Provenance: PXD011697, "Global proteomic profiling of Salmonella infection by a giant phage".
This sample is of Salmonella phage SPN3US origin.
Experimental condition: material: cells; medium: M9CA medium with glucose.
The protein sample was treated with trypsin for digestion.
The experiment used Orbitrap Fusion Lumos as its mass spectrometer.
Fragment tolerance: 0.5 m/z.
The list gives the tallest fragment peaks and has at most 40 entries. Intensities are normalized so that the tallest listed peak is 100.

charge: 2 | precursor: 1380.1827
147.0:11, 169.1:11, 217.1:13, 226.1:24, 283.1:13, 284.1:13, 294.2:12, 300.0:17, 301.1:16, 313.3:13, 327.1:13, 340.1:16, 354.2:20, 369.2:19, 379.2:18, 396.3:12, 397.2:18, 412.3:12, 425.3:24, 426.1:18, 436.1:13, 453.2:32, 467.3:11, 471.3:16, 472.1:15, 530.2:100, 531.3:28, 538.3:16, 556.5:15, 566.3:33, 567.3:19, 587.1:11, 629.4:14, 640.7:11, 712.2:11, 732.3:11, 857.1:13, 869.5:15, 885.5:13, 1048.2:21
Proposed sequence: GSVGIGIPGMPETEDGTLYAANVPAASGK
Probability correct: 90%
Lower-ranked matches: n/a
Modifications: none; Molecular formula: C119H191N31O42S; Precursor error: +0.9 ppm; Intensity explained: 45%
Peak annotations:
147.0:11 <y1>, 169.1:11 <?>, 217.1:13 <?>, 226.1:24 <b3-H2O>, 283.1:13 <b4-H2O>, 284.1:13 <?>, 294.2:12 <?>, 300.0:17 <?>, 301.1:16 <?>, 313.3:13 <?>, 327.1:13 <?>, 340.1:16 <?>, 354.2:20 <?>, 369.2:19 <?>, 379.2:18 <?>, 396.3:12 <b5-H2O>, 397.2:18 <?>, 412.3:12 <?>, 425.3:24 <?>, 426.1:18 <?>, 436.1:13 <?>, 453.2:32 <b6-H2O>, 467.3:11 <?>, 471.3:16 <b6>, 472.1:15 <?>, 530.2:100 <y6>, 531.3:28 <y6 M+1>, 538.3:16 <?>, 556.5:15 <a7>, 566.3:33 <b7-H2O>, 567.3:19 <?>, 587.1:11 <?>, 629.4:14 <y7>, 640.7:11 <?>, 712.2:11 <?>, 732.3:11 <?>, 857.1:13 <?>, 869.5:15 <b10>, 885.5:13 <y10>, 1048.2:21 <?>